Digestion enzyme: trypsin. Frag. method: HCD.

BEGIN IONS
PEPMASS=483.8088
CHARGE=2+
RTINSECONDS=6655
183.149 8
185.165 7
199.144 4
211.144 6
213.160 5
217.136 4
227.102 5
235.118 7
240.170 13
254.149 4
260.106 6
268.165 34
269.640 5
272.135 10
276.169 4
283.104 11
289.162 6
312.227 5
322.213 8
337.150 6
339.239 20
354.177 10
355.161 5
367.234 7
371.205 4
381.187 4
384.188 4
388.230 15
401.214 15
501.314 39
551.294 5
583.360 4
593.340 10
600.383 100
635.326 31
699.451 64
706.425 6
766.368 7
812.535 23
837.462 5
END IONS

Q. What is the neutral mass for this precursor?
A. 965.603 Da, found by subtracting 1.00728 from the m/z and multiplying the difference by 2.

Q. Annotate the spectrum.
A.
183.15	internal PL-CO
185.17	internal LV-CO
199.14	internal VV
211.14	internal PL
213.16	internal LV
240.17	a3
268.17	b3
272.14	y2-NH3
289.16	y2
312.23	internal LVV
339.24	a4
367.23	b4
371.21	y3-NH3
388.23	y3
501.31	y4
583.36	y5-NH3
600.38	y5
699.45	y6
812.54	y7

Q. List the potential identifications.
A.
1. GPLVVLVNR: 99%